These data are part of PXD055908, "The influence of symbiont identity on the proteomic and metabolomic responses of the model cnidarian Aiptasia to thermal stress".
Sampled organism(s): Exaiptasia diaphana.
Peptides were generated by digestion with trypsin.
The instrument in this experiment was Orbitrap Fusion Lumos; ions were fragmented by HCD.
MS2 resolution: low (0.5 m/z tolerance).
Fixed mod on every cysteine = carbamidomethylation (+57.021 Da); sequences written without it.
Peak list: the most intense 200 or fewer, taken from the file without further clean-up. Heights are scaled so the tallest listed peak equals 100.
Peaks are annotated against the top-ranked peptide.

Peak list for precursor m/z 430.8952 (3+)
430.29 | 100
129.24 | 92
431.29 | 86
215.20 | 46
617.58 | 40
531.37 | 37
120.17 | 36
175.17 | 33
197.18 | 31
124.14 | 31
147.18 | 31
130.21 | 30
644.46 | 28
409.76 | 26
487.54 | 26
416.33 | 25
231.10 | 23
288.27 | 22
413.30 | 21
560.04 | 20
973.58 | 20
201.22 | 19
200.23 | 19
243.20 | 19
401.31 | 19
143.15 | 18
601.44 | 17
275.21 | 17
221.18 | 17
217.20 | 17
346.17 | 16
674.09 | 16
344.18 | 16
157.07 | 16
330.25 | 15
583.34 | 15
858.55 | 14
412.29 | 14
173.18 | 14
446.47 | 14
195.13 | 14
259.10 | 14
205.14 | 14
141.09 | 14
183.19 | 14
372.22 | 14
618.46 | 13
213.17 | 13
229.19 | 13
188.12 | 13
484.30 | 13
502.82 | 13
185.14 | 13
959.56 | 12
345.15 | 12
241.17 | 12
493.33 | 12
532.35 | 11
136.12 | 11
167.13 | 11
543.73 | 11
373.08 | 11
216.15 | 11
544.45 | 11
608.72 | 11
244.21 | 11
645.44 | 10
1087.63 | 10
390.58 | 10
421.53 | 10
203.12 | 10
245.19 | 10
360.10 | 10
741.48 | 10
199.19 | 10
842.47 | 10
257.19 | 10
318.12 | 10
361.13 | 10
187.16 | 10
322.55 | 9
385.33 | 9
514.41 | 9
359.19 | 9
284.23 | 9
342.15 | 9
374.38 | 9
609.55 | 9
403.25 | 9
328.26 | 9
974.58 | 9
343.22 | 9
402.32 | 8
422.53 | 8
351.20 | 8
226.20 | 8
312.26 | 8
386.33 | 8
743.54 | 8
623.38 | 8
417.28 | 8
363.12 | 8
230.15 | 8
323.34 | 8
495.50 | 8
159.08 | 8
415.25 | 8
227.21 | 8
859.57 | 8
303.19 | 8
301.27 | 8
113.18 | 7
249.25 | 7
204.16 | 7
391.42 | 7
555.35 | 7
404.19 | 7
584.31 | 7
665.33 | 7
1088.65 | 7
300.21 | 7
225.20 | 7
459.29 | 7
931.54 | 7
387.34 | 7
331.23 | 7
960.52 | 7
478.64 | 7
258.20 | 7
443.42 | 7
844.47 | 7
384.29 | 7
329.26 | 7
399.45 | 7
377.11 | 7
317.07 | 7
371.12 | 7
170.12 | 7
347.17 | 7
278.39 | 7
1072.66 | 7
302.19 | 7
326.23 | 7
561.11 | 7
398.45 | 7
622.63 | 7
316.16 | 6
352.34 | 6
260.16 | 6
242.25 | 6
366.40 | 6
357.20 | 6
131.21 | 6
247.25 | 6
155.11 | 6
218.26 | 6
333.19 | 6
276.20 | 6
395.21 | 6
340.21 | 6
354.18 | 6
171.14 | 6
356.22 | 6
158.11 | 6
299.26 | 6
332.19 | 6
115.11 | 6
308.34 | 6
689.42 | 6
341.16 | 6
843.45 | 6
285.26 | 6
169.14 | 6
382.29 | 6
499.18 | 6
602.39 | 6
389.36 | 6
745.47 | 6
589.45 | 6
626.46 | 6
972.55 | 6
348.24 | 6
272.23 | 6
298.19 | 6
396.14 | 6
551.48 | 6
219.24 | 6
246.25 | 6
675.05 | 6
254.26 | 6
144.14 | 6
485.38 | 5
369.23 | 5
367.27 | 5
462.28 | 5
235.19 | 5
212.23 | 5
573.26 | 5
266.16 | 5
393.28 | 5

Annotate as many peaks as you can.
175.17: y1 +R
288.27: y2 +I
416.33: y3 +K
531.37: y4 +D
644.46: y5 +L
743.54: y6 +V
858.55: y7 +D
973.58: y8 +D
487.54: y8(2+)
617.58: y10(2+) +M(ox)I
205.14: b2 +GM(ox)
318.12: b3 +I
300.21: b3-18
415.25: b4-18
417.28: y3 isotope
532.35: y4 isotope
645.44: y5 isotope
859.57: y7 isotope
974.58: y8 isotope

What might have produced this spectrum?
  GM(ox)IDDVLDKIR, 99%

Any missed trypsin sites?
The enzyme failed to cut after K9, giving a count of 1.

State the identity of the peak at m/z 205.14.
Identity of m/z 205.14: b2 - the first 2 residues (GM), charge 1+.

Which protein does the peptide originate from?
Tubulin alpha chain (A0A913WU74), residues 113 to 123.